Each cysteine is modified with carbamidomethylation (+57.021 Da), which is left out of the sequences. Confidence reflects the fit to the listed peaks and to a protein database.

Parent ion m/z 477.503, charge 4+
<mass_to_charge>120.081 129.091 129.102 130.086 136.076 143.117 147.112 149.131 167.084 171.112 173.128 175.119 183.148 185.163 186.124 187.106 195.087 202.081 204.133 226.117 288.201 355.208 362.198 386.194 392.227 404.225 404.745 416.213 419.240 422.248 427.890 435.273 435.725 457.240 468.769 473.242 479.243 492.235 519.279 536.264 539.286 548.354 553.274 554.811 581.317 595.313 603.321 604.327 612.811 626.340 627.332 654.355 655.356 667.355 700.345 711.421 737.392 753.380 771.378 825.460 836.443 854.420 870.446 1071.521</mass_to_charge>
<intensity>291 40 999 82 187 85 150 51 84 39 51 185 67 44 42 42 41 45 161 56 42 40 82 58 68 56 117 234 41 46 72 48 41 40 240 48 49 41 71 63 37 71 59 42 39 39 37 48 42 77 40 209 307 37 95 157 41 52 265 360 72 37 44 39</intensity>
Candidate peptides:
1. VKGHFGPINSVAFHPDGK (prob. 99%)
Modifications: none; Formula: C88H131N25O23; Calculated mass: 1905.9850 Da; Bond coverage: 12 of 17; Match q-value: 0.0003; From protein: Eukaryotic translation initiation factor 3 subunit I (EIF3I, Q13347); Organism: Homo sapiens; Neutral mass: 1905.983 Da
Identified fragments: {"120.081": "immonium F", "129.102": "y1-H2O", "130.086": "y1-NH3", "147.112": "y1", "186.124": "y2-H2O", "187.106": "y2-NH3", "204.133": "y2", "362.198": "b7++", "386.194": "y7++", "416.213": "y4", "422.248": "b4", "427.890": "y12+++", "435.725": "y8++", "473.242": "p-NH3++++", "479.243": "y9++", "519.279": "b10++", "536.264": "y10++", "553.274": "y5", "604.327": "b12++", "626.340": "b6", "700.345": "y6", "737.392": "b14-H2O++", "771.378": "y7", "870.446": "y8", "1071.521": "y10"}

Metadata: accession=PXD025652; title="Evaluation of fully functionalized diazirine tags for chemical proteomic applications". Organism of origin: Homo sapiens. Enzyme: trypsin. Spectra from Orbitrap Fusion Lumos, fragmentation method HCD.